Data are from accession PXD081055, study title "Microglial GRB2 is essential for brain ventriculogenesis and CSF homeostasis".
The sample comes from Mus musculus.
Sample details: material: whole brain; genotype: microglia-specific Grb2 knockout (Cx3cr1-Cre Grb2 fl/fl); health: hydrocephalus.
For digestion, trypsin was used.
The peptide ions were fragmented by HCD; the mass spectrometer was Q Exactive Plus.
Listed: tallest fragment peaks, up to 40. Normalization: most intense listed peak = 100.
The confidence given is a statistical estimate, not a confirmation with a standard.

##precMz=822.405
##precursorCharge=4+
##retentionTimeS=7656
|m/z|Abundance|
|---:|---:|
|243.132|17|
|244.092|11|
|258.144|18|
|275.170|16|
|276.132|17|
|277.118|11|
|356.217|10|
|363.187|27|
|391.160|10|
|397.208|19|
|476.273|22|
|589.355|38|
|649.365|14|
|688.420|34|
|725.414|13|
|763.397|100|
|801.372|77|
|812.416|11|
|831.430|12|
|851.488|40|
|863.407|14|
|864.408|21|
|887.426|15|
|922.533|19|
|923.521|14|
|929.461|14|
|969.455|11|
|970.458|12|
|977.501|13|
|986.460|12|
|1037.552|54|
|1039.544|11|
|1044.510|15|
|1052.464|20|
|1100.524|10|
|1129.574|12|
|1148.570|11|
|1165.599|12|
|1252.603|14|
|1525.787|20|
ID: GYISPYFIN[Deamidated]TSKGQKC[Carbamidomethyl]EFQDAYVLLSEK
Confidence in the match: tentative
Alternatives: GYISPYFINTSKGQKC[Carbamidomethyl]EFQDAYVLLSEK at M+1 (speculative); GYISPYFINTSKGQ[Deamidated]KC[Carbamidomethyl]EFQDAYVLLSEK (speculative)
Neutral mass: 3285.591 Da
Peak labels (top candidate): {"363.187": "y3+", "476.273": "y4+", "589.355": "y5+", "688.420": "y6+", "851.488": "y7+", "922.533": "y8+", "1037.552": "y9+", "1165.599": "y10+", "801.372": "y13++", "929.461": "y15++", "258.144": "y2-H2O+", "1148.570": "y10-NH3+", "244.092": "int. QD", "276.132": "int. FQ", "277.118": "int. EF", "391.160": "int. FQD"}